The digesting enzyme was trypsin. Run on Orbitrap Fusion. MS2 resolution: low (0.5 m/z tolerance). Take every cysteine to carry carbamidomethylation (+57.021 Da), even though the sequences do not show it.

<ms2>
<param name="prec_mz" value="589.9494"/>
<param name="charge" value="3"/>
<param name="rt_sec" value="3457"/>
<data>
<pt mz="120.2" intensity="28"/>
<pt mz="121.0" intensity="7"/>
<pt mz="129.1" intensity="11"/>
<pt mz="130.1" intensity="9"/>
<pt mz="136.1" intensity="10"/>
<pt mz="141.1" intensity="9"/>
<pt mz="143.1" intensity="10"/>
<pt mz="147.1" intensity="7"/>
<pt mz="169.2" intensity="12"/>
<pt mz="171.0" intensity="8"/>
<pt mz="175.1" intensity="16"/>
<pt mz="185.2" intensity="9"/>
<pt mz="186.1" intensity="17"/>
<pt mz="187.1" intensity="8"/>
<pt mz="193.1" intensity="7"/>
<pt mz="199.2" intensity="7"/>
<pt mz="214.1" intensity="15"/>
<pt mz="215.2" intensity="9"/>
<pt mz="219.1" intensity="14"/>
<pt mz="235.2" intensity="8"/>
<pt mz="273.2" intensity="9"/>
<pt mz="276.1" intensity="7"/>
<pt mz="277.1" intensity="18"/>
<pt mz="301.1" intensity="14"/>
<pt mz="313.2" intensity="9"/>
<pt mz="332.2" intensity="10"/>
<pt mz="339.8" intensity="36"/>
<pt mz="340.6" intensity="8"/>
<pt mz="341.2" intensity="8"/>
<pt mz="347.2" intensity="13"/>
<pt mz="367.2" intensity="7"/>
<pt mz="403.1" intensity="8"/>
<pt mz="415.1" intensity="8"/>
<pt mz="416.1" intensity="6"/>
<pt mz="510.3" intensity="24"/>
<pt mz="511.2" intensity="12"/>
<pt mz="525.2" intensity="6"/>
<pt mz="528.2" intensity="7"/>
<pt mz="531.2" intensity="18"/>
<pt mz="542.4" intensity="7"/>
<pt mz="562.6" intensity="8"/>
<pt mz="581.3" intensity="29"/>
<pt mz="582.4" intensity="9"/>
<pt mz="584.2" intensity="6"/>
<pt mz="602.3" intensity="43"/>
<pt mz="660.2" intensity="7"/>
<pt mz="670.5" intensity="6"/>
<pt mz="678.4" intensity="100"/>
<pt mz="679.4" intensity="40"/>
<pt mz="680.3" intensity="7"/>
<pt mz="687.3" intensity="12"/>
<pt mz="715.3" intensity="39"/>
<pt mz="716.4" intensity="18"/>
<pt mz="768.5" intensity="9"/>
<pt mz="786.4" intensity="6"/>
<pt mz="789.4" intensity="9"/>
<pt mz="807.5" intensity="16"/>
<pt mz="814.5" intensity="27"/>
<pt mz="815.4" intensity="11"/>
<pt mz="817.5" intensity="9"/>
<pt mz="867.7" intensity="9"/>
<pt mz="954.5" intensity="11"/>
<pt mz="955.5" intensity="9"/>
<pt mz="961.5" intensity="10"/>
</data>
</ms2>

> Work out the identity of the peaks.
175.1 -> y1 +R, 276.1 -> y2 +T, 347.2 -> y3 +A, 510.3 -> y4 +Y, 581.3 -> y5 +A, 678.4 -> y6 +P, 339.8 -> y6++, 807.5 -> y7 +E, 954.5 -> y8 +F, 301.1 -> b2 +YH, 531.2 -> b4 +DD, 602.3 -> b5 +A, 715.3 -> b6 +I, 814.5 -> b7 +V, 961.5 -> b8 +F, 273.2 -> a2, 687.3 -> a6, 120.2 -> Imm-F, 136.1 -> Imm-Y, 582.4 -> y5 13C, 679.4 -> y6 13C, 716.4 -> b6 13C, 815.4 -> b7 13C

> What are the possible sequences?
YHDDAIVFEPAYATR [99%]

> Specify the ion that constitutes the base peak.
Peak at m/z 678.4, assigned y6: the last 6 residues (PAYATR), charge 1+.

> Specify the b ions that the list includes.
b2, b4, b5, b6, b7 and b8.

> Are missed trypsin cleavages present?
Count: 0.